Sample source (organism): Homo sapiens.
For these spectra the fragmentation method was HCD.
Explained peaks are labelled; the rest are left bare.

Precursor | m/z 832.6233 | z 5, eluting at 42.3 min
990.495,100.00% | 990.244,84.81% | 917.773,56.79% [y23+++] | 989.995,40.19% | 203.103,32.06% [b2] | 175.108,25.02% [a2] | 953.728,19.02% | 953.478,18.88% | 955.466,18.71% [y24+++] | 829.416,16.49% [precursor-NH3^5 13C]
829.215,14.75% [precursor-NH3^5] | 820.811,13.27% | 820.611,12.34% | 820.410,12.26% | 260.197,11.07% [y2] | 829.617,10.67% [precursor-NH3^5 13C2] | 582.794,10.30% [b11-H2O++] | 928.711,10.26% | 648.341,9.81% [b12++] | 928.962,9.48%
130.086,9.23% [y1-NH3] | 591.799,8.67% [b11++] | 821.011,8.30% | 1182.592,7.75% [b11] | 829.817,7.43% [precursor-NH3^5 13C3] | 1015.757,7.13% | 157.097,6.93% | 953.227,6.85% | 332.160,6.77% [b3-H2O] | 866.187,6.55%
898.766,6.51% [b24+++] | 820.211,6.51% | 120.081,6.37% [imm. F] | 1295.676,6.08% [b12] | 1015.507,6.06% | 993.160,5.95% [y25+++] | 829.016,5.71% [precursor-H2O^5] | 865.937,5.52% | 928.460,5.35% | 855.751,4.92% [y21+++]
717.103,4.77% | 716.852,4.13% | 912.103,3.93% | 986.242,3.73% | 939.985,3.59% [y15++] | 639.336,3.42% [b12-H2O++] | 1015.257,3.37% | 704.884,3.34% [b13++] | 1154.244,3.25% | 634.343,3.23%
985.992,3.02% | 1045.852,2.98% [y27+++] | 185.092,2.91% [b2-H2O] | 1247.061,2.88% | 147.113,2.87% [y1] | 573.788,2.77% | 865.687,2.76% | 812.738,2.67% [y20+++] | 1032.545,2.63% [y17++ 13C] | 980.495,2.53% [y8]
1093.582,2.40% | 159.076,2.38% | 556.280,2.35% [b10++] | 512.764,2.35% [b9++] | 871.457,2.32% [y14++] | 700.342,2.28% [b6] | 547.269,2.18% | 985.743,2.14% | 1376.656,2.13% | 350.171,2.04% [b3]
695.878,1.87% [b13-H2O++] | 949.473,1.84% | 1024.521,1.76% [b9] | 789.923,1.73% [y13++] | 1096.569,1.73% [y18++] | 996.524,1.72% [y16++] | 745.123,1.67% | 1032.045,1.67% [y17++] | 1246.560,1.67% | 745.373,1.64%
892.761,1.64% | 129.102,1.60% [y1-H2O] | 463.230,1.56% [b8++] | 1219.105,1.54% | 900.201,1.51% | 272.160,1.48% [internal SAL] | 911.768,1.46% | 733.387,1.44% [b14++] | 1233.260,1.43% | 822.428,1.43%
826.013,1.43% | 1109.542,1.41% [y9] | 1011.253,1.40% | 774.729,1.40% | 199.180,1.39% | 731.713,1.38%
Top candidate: TTFVNHPQVSALLGEEDEEALHYLTRVEVTEFEDIK
Confidence: 99%
Calculated mass: 4158.0433 Da | Precursor mass error: +8.8 ppm | Backbone bonds with an ion: 23 of 35 | Taxon: Homo sapiens | Observed mass: 4158.080 Da